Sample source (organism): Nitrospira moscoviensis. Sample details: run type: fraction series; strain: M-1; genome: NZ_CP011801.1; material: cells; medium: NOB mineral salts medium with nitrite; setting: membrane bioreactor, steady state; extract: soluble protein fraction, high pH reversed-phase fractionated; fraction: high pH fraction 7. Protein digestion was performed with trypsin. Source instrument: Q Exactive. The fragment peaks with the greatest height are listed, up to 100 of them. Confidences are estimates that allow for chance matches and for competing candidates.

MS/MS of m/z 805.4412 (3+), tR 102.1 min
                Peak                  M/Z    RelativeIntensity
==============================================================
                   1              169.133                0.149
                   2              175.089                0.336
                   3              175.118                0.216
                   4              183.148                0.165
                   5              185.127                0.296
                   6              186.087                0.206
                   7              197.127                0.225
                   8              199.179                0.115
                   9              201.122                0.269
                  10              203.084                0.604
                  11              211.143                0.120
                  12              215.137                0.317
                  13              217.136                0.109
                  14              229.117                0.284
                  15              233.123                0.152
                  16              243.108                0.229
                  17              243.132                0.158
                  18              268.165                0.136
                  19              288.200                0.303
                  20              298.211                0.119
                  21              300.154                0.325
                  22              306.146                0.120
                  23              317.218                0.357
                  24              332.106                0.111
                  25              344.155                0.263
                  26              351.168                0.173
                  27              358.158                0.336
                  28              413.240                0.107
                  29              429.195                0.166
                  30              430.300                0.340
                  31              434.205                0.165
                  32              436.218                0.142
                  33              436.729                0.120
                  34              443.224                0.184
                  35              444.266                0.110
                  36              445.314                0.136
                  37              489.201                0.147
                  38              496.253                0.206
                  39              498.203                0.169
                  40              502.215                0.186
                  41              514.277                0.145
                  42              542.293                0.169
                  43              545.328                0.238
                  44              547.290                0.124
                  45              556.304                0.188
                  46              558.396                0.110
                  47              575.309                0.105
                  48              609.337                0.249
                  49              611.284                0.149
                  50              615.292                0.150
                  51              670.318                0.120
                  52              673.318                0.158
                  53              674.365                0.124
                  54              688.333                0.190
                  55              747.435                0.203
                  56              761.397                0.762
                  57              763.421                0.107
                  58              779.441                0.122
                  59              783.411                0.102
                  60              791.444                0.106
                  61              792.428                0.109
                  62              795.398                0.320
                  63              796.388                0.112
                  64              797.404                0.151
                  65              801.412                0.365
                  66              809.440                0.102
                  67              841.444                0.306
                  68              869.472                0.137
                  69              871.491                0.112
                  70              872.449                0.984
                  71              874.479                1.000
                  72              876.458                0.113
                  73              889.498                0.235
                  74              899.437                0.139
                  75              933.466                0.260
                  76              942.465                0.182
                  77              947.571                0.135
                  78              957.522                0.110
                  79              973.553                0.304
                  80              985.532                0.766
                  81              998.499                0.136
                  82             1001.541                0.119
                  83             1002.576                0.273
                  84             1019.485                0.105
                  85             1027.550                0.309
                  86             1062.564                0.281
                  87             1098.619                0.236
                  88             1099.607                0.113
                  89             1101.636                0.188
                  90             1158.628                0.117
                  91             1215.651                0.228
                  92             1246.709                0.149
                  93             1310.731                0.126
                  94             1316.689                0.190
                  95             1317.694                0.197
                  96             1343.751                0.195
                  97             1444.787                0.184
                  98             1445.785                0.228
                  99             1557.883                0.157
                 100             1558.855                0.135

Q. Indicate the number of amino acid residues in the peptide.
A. It has 23 residues.

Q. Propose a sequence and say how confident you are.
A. KAMLEDIAILTGGQVISEDLGIK
Certainty: very high

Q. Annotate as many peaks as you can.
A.
317.218: y3
430.300: y4
545.328: y5
674.365: y6
761.397: y7
874.479: y8
973.553: y9
1158.628: y11
1215.651: y12
1316.689: y13
444.266: b4
688.333: b6
801.412: b7
872.449: b8
436.729: b8^2
985.532: b9
1098.619: b10
763.421: y15-17^2
670.318: b6-18
783.411: b7-18
243.108: int(GGQ)
298.211: int(IAI)
300.154: int(DIA)
332.106: int(SED)
344.155: int(TGGQ)
358.158: int(LED)
413.240: int(DIAI)
429.195: int(EDIA)
489.201: int(MLED)
1317.694: y13+i